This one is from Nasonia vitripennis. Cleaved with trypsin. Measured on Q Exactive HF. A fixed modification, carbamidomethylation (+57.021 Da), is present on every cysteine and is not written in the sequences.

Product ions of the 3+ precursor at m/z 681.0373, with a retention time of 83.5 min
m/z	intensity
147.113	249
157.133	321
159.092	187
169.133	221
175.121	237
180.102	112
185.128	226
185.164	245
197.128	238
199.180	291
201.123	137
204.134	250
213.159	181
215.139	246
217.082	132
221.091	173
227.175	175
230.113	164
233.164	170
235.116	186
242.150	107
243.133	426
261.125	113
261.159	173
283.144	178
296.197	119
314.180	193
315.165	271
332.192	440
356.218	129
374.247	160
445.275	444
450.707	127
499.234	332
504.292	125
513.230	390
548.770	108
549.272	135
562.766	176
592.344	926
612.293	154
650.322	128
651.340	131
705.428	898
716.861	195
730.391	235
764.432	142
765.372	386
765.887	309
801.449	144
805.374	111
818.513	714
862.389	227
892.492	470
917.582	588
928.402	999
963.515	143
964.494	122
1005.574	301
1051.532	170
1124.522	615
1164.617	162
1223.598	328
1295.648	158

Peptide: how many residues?
18 residues in total.

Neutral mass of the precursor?
2040.090 Da = 3 × (m/z − 1.00728).

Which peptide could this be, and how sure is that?
#1 YGVSKDDYPVVLLFIQGK	secure, 99%

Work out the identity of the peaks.
b8 at 928.402, y5 at 592.344, y6 at 705.428, y7 at 818.513, b10 at 1124.522, y8 at 917.582, y4 at 445.275, y3 at 332.192, b9++ at 513.230, b11 at 1223.598, int. LL-CO at 199.180, y3-NH3 at 315.165, y2 at 204.134, y1 at 147.113, int. VL-CO at 185.164, int. PV at 197.128, int. PV-CO at 169.133, y3-H2O at 314.180, int. VL at 213.159, b10++ at 562.766, int. LL at 227.175, int. LF at 261.159, b2 at 221.091, int. LF-CO at 233.164, b11++ at 612.293, int. PVV at 296.197, int. YP at 261.125, int. IQ at 242.150

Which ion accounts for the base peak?
The annotation at m/z 928.402 is b8, which stands for the first 8 residues (YGVSKDDY), charge 1+.

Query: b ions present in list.
b2, b8, b9, b10 and b11.

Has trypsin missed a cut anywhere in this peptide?
1: after K5.

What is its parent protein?
Endoplasmic reticulum resident protein 29 (A0A7M7IQS2), residues 101 to 118.